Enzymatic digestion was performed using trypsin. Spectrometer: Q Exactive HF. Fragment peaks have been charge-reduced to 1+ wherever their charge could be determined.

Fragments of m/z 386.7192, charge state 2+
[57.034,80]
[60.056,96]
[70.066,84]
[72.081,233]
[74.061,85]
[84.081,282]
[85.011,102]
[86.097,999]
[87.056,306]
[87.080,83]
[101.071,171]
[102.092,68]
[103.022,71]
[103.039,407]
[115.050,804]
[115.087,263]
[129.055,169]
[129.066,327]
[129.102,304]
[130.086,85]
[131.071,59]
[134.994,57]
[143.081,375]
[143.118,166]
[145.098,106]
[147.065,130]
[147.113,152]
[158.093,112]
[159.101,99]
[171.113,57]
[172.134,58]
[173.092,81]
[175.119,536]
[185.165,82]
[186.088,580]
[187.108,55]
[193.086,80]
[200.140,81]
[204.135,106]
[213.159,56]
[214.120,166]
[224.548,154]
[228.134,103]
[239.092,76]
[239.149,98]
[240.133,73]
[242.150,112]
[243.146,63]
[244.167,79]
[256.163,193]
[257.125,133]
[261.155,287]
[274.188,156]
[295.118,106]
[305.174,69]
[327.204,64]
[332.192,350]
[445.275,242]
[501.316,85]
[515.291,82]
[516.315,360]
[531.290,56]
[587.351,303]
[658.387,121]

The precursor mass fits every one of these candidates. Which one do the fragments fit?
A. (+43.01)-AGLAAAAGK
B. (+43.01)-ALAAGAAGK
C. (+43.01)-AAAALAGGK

Option C. For the b and y ions, the match counts are 4 for A, 5 for B and 11 for C.

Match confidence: 85%
Fragment ions:
84.081: imm K-NH3
86.097: imm L/I
87.056: a1
101.071: int AG-CO
115.050: b1
115.087: int AA-CO
129.066: int AG
129.102: y1-H2O
130.086: y1-NH3
143.081: int AA
147.113: y1
158.093: a2
186.088: b2
187.108: y2-NH3
204.135: y2
214.120: int AAA
242.150: int LAG
243.146: y3-H2O
257.125: b3
261.155: y3
327.204: int AAAL
332.192: y4
445.275: y5
516.315: y6
587.351: y7
658.387: y8